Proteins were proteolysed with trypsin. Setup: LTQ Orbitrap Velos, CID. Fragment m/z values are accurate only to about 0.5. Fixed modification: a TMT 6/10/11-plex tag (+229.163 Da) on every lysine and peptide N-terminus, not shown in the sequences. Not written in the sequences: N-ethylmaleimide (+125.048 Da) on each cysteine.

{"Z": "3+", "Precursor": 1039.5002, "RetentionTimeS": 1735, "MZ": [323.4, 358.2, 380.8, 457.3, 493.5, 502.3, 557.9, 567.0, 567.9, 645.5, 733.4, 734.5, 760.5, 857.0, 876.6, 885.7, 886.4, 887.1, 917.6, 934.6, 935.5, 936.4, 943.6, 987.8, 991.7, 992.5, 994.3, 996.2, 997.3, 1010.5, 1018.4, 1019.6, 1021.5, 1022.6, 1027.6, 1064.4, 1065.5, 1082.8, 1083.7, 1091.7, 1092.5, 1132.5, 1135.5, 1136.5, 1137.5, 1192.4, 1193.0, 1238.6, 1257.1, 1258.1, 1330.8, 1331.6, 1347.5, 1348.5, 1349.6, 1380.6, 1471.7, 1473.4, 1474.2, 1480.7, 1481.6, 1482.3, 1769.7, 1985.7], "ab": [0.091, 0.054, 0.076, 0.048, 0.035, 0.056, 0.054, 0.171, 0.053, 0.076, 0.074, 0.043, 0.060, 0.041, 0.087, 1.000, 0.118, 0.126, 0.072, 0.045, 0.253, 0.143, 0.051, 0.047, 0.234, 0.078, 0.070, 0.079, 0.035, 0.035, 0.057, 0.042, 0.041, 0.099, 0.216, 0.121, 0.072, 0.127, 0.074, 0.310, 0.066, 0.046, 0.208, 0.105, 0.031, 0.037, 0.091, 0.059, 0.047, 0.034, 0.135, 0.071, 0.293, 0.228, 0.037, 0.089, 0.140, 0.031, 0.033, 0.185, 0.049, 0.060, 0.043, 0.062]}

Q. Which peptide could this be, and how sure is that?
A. QVFESDEAPDGSSYQDEQDDLKR
Probability correct: 0.99

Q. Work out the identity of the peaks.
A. y3^2 323.4 | b1 358.2 | y4^2 380.8 | b2 457.3 | y6^2 502.3 | y7^2 567.0 | y3 645.5 | b4 733.4 | b4 13C 734.5 | y4 760.5 | y12^2 857.0 | y13-H2O^2 876.6 | y13^2 885.7 | b6 or b15^2 935.5 | y15^2 991.7 | b7 1064.4 | b7 13C 1065.5 | y17-H2O^2 or y17-NH3^2 1082.8 | y17^2 1091.7 | y7 1132.5 | b8 1135.5 | b8 13C 1136.5 | y19^2 1193.0 | y20^2 1257.1 | y21^2 1330.8 | b10 1347.5 | b10 13C 1348.5 | y22^2 1380.6 | b22^2 1471.7 | y13 1769.7

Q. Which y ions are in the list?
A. y3, y4, y6, y7, y12, y13, y15, y17, y19, y20, y21 and y22.

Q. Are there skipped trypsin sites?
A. Missed cleavage count: 1; located after K22.

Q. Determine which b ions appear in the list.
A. b1, b2, b4, b7, b8, b10 and b22.

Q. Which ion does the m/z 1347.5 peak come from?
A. m/z 1347.5: b10, the first 10 residues (QVFESDEAPD), charge 1+.